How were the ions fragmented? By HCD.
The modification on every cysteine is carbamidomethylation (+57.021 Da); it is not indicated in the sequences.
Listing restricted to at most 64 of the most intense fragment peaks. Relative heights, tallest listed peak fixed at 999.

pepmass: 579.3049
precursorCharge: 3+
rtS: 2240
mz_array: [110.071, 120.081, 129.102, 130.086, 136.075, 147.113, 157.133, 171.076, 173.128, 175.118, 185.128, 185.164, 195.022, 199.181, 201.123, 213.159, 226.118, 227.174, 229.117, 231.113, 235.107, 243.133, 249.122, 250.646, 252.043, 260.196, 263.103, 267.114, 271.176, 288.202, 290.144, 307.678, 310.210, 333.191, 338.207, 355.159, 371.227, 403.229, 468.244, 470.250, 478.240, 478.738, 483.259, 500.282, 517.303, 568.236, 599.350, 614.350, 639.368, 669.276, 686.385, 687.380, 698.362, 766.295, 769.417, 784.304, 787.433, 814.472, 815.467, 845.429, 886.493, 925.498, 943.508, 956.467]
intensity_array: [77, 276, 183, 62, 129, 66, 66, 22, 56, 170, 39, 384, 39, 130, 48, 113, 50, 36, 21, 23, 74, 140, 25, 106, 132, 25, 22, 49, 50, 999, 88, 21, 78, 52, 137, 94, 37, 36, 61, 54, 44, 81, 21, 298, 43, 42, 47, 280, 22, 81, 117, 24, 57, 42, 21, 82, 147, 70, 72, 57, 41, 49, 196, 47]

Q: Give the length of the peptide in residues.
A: The peptide has 15 residues.

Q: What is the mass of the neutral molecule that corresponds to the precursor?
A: 1734.893 Da, the result of (m/z minus 1.00728) times 3.

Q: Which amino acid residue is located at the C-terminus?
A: Arginine, R.

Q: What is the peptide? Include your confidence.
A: GQYKRCGVTSVPDIR
Probability: 90%
Competing matches: none in contention

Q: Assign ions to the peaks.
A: y1 at 175.118, y2 at 288.202, y3 at 403.229, y4 at 500.282, y4^2 at 250.646, y5 at 599.350, y6 at 686.385, y7 at 787.433, y8 at 886.493, y9 at 943.508, y2-17 at 271.176, y4-17 at 483.259, y7-18 at 769.417, y9-18 at 925.498, immonium Y at 136.075

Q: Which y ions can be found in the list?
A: y1, y2, y3, y4, y5, y6, y7, y8 and y9.